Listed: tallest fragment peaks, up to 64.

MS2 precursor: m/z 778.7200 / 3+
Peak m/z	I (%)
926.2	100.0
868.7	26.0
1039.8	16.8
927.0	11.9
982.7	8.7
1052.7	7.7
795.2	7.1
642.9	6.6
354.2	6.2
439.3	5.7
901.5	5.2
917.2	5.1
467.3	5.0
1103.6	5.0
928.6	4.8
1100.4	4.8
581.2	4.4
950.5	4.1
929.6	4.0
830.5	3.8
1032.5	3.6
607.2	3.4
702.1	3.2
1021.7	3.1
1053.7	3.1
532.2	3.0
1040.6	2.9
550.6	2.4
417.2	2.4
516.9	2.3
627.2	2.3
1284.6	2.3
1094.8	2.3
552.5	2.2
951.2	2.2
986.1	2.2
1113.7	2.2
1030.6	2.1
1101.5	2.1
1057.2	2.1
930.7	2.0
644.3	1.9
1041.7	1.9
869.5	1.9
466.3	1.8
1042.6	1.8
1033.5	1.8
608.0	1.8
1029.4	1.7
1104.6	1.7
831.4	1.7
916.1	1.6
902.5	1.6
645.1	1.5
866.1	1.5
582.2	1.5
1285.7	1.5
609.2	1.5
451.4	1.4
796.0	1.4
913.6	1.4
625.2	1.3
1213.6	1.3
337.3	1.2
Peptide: QQNIDFDADALAMALK(cam)DAAAGK
Reliability: likely
Measured neutral mass: 2333.138 Da
Peak assignments:
- b3-NH3, 354.2
- y5, 417.2
- b4-NH3, 467.3
- y10++, 516.9
- y6, 532.2
- y11++, 552.5
- b5-H2O, 581.2
- b5-H2O iso1, 582.2
- b12-H2O++, 642.9
- y14++, 702.1
- y16++, 795.2
- y8, 830.5
- y8 iso1, 831.4
- y17++, 868.7
- y9, 901.5
- y9 iso1, 902.5
- y18++, 926.2
- y19++, 982.7
- y10, 1032.5
- y10 iso1, 1033.5
- y20++, 1039.8
- b10-H2O, 1100.4
- b12-H2O, 1284.6
- b12-H2O iso1, 1285.7

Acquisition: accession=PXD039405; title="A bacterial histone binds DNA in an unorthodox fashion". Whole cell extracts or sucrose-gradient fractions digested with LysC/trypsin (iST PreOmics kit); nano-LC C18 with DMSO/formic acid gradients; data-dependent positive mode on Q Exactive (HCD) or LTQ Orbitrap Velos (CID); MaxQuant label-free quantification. Sample conditions: organism: Bdellovibrio bacteriovorus; material: cells; extract: sucrose gradient top fraction (soluble cytosolic proteins); method: LTQ Orbitrap Velos, CID, 120 min stepped gradient. Protease: trypsin. Fragmented by CID. Expect fragment mass errors of up to 0.5 m/z.